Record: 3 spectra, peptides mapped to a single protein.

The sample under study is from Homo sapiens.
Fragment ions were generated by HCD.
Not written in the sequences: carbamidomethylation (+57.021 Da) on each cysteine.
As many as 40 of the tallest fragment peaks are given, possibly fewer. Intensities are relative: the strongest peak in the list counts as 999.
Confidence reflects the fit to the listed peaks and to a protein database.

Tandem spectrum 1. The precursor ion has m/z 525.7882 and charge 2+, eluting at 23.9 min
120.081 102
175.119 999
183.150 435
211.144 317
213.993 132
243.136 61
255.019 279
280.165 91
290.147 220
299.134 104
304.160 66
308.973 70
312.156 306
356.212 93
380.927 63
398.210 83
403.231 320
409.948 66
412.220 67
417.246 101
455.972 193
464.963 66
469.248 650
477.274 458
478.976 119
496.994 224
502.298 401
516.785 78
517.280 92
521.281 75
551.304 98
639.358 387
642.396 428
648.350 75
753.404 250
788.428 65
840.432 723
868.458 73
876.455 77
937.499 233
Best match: LPSNHVIDR
P(correct): 99%
Peak annotations: 175.12: y1; 183.15: a2; 211.14: b2; 243.14: y4-NH3^2; 280.17: b3-H2O; 290.15: y2; 299.13: PSN internal; 403.23: y3; 412.22: b4; 469.25: y8^2; 502.30: y4; 516.79: precursor-H2O^2; 517.28: precursor-NH3^2; 639.36: y5; 648.35: b6; 753.40: y6; 840.43: y7; 876.46: b8; 937.50: y8

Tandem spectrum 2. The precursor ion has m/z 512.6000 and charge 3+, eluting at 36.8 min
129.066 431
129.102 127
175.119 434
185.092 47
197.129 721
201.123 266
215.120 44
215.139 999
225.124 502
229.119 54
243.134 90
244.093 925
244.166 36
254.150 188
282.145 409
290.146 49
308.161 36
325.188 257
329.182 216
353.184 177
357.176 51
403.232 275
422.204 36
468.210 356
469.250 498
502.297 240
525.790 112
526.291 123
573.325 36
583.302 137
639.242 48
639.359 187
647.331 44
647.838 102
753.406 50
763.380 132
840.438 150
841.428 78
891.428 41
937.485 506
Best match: EIGADLPSNHVIDR
P(correct): 99%
Peak annotations: 129.07: GA internal; 175.12: y1; 185.09: PS internal; 201.12: DL-CO internal; 215.14: a2; 225.12: b2-H2O; 229.12: DL internal; 243.13: b2; 244.09: GAD internal; 282.15: b3-H2O; 290.15: y2; 353.18: b4-H2O; 357.18: IGAD internal; 403.23: y3; 468.21: b5-H2O; 469.25: y8^2; 502.30: y4; 525.79: y9^2; 526.29: y9^2 13C; 583.30: y10^2; 639.36: y5; 647.33: y12^2; 753.41: y6; 840.44: y7; 937.49: y8

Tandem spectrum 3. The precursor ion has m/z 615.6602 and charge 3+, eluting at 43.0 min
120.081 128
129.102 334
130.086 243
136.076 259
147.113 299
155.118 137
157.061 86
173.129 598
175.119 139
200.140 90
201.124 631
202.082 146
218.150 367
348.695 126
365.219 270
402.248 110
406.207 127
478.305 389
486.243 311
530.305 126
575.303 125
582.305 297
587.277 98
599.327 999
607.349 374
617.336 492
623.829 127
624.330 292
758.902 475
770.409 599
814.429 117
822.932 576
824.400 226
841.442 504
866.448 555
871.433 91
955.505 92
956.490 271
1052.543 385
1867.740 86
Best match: LSQNRPPPNAYELFAK
P(correct): 99%
Peak annotations: 120.08: imm(F); 129.10: y1-H2O; 130.09: y1-NH3; 136.08: imm(Y); 147.11: y1; 173.13: a2; 200.14: y2-H2O; 201.12: b2; 218.15: y2; 348.70: b6^2; 365.22: y3; 406.21: PPPN internal; 478.31: y4; 486.24: SQNR internal; 575.30: y10^2; 582.31: b5-NH3; 599.33: b5; 607.35: y5; 623.83: y11^2; 758.90: y13^2; 770.41: y6; 822.93: y14^2; 841.44: y7; 866.45: y15^2; 1052.54: y9

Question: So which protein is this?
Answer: Protein arginine N-methyltransferase 5 (PRMT5, O14744).

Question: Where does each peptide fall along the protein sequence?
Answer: EIGADLPSNHVIDR (207-220), LPSNHVIDR (212-220), LSQNRPPPNAYELFAK (287-302).

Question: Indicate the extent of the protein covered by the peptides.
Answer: Together they cover 30 out of 637 residues (5%).